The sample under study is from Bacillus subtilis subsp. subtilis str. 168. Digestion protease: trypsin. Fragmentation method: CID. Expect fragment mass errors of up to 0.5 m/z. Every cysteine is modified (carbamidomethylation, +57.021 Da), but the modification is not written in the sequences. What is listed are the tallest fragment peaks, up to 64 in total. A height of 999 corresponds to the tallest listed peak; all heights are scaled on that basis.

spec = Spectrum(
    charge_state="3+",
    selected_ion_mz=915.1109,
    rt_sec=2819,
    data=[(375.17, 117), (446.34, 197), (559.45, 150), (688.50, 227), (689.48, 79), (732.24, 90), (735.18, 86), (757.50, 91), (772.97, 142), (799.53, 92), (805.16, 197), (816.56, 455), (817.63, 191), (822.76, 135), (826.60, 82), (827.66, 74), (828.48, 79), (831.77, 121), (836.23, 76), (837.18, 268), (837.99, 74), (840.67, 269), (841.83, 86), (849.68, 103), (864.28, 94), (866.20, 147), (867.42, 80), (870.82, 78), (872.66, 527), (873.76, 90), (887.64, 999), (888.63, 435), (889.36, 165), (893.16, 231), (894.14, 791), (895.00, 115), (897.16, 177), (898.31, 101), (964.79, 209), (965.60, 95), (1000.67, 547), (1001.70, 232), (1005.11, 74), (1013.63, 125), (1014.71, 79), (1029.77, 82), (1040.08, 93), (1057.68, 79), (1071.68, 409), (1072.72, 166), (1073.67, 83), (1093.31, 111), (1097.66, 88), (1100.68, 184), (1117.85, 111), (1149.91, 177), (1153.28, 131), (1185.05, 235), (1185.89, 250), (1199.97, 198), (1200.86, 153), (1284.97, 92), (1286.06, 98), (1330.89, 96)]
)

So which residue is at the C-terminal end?
That is arginine (R).

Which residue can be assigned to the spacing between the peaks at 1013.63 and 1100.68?
The gap equals 87.05 and corresponds to serine (S), which has a residue mass of 87.03.

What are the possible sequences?
1. M(+15.99)VM(+15.99)KKESFSPSEMQAIAQELASLR: 85%
2. MVM(+15.99)KKESFSPSEM(+15.99)QAIAQELASLR: 10%
3. M(+15.99)VMKKESFSPSEM(+15.99)QAIAQELASLR: 5%

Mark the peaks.
375.17 y3, 446.34 y4, 559.45 y5, 688.50 y6, 816.56 y7, 887.64 y8, 1000.67 y9, 1071.68 y10, 1330.89 y12, 822.76 y15^2, 1013.63 b8, 1100.68 b9, 772.97 b13^2, 837.18 b14^2, 872.66 b15^2, 964.79 b17^2, 1093.31 b19^2, 1149.91 b20^2, 1185.05 b21^2, 799.53 y7-NH3, 866.20 y16^2 or y23^3, 689.48 y6 iso1, 817.63 y7 iso1, 888.63 y8 iso1, 1001.70 y9 iso1, 1014.71 b8 iso1, 1072.72 y10 iso1

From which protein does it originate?
UPF0435 protein YfkK (yfkK, O35019), residues 47 to 70.

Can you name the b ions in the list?
b8, b9, b13, b14, b15, b17, b19, b20 and b21.

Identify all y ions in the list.
y3, y4, y5, y6, y7, y8, y9, y10, y12 and y15.

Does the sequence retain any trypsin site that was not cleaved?
2, namely after K4 and K5.